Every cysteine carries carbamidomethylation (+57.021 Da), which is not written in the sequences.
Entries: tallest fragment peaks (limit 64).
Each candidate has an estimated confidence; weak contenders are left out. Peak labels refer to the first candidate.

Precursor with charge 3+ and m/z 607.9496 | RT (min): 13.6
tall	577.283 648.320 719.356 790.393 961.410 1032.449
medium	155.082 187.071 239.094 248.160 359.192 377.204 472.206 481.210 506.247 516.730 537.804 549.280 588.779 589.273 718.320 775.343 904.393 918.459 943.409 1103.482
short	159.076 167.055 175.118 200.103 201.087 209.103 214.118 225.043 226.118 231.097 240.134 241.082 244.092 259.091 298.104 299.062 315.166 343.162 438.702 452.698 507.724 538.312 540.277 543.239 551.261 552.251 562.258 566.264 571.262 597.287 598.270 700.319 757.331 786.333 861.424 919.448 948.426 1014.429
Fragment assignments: 248.16 y2 +TK, 377.20 y3 +E, 506.25 y4 +E, 577.28 y5 +A, 648.32 y6 +A, 719.36 y7 +A, 790.39 y8 +A, 861.42 y9 +A, 918.46 y10 +G, 359.19 b3 +KET, 589.27 b5 +TE, 718.32 b6 +E, 775.34 b7 +G, 904.39 b8 +E, 452.70 b8++, 961.41 b9 +G, 481.21 b9++, 1032.45 b10 +A, 516.73 b10++, 1103.48 b11 +A, 552.25 b11++, 240.13 b2-H2O, 700.32 b6-H2O, 757.33 b7-H2O, 943.41 b9-H2O, 472.21 b9-H2O++, 1014.43 b10-H2O, 507.72 b10-H2O++, 543.24 b11-H2O++, 159.08 internal-EG-CO, 187.07 internal-EG, 200.10 internal-GAA, 201.09 internal-AE, 214.12 internal-AAA, 231.10 internal-ET, 241.08 internal-EE-H2O, 244.09 internal-GEG, 259.09 internal-EE, 343.16 internal-AAAE
Best match: KETTEEGEGAAAAAEETK
Match probability: 99%
PTMs: none | Chemical formula: C73H120N20O34 | Mass error: -0.3 ppm | Share of listed intensity explained: 78% | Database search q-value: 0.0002 | Precursor neutral mass: 1820.827 Da | Stretches of unproven order: K1-T3, T4-E5, T17-K18

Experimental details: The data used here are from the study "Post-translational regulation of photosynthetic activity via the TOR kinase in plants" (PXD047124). Sample organism: Nicotiana benthamiana. Conditions of this sample: material: leaf. Enzyme used for proteolysis: trypsin. The fragmentation method was HCD, and the measurements were made on Q Exactive.